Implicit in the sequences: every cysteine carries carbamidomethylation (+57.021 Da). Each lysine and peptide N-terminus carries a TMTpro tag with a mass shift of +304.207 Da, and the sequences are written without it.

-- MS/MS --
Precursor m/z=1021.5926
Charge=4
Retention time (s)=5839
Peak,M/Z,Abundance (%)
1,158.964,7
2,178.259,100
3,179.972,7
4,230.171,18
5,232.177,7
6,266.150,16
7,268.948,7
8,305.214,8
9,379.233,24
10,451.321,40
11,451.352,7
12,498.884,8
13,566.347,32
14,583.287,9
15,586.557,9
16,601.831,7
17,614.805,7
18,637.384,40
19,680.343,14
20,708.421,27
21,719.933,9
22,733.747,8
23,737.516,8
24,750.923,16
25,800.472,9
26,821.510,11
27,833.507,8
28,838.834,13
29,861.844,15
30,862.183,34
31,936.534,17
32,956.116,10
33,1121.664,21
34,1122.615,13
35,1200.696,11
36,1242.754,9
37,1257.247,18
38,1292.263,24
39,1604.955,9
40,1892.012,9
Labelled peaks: 451.321 -> y1 +K; 566.347 -> y2 +D; 637.384 -> y3 +A; 708.421 -> y4 +A; 821.510 -> y5 +L; 936.534 -> y6 +D; 1122.615 -> y7 +W; 750.923 -> y11^2; 737.516 -> b1 +K; 800.472 -> b14^3; 1292.263 -> b16^2 +LA; 861.844 -> b16^3; 266.150 -> APP internal; 379.233 -> LAPP internal; 583.287 -> PALWD internal; 680.343 -> PPALWD internal; 305.214 -> whole tag; 862.183 -> b16^3+i
Best match: KINELTGIKESDTGLAPPALWDLAADK, probability 90%
Mods: only the fixed ones | Elemental formula: C160[13C]28H308N36[15N]8O54 | Precursor mass error: +0.1 ppm | Explained intensity: 54% | Cleavages seen: 10 of 26 | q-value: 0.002 | Protein match: 26S proteasome regulatory subunit 7 (Psmc2, P46471) | Location: 58-84 | Observed mass: 4082.341 Da

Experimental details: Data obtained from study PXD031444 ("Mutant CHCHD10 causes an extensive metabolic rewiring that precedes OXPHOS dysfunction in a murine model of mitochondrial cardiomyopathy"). Sample source (organism): Mus musculus. Experimental condition: material: heart. Proteins were cut into peptides with trypsin. Run on Orbitrap Fusion Lumos, fragmented with HCD.